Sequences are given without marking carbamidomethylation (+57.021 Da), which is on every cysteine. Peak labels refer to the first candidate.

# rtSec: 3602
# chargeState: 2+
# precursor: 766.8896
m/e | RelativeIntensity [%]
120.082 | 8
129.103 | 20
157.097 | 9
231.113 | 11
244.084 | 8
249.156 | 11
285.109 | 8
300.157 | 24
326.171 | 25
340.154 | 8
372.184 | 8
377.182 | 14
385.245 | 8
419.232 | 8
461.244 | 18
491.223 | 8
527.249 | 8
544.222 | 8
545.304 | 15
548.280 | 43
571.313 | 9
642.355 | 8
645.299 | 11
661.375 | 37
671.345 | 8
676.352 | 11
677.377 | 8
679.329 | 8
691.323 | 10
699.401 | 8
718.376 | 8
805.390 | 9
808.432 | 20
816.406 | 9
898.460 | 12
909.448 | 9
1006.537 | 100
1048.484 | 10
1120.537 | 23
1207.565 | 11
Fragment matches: {"y5": 461.244, "y6": 548.280, "y7": 661.375, "y8": 808.432, "y10": 1006.537, "b3": 326.171, "b5": 527.249, "F immonium": 120.082}
Putative peptide: [Gln->pyro-Glu]-QLTSNPTFISGGATR
Probability correct: 90%
PTMs: cyclisation to pyroglutamate on the N-terminus; Share of listed intensity explained: 43%; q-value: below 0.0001; Order not shown by the fragments: Q1-T3, S4-N5, P6-T7, G11-R15

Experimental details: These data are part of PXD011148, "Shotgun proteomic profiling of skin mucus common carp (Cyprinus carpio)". Biological source: Cyprinus carpio. Sample details: material: skin mucus; treatment: non-exposed control; group: non-exposed control. Cleavage enzyme: trypsin. MS used: TripleTOF 5600.